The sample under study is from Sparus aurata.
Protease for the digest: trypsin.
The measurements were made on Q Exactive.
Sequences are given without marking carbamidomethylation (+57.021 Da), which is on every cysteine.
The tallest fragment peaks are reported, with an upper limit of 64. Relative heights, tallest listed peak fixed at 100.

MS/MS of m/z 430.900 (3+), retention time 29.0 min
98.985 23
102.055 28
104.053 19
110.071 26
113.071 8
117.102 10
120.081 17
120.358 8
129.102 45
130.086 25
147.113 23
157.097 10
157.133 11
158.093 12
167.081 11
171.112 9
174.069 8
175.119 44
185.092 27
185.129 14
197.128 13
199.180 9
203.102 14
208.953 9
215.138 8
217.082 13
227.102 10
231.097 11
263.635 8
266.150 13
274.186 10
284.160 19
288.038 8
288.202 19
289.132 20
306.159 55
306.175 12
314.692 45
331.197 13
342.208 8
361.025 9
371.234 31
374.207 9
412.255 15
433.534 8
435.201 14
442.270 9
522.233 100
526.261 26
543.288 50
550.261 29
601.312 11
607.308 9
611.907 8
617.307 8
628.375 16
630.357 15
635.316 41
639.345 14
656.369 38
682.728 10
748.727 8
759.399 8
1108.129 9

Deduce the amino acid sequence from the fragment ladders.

The precursor appears at m/z 430.900 with charge 3+; its neutral mass is 1289.678 Da.

y series from the C-terminal end, starting value H2O + H+ (19.018):
y1 175.119: +156.101 = R
y2 306.159: +131.040 = M
y3 435.201: +129.042 = E
y4 522.233: +87.032 = S
y5 635.316: +113.083 = L/I
From the end of the y ladder to the whole peptide (MH+): 655.37 = a gap, not read here

The b-ion series, read from the N-terminus, with a start of 1.007 (one proton):
b 543.288: +542.281 = a gap, not read here
b 656.369: +113.081 = L/I

Partial sequence: <gap 542.281>LLSEMR. Mass does not tell L from I, so L stands for either.

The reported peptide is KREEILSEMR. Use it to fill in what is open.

542.281 Da is KREE, whose residues add up to 542.281.
Total: 1289.676 Da calculated, 1289.678 Da from the precursor.

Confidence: confident, 99%
Explained peaks: y4 = 522.233; y2 = 306.159; b4 = 543.288; y1 = 175.119; y5 = 635.316; b5 = 656.369; E immonium = 102.055; b4-NH3 = 526.261; y2-NH3 = 289.132; M immonium = 104.053; a5 = 628.375; y3 = 435.201; b5-NH3 = 639.345; y1-NH3 = 158.093; b4-NH3²⁺ = 263.635; y5-H2O = 617.307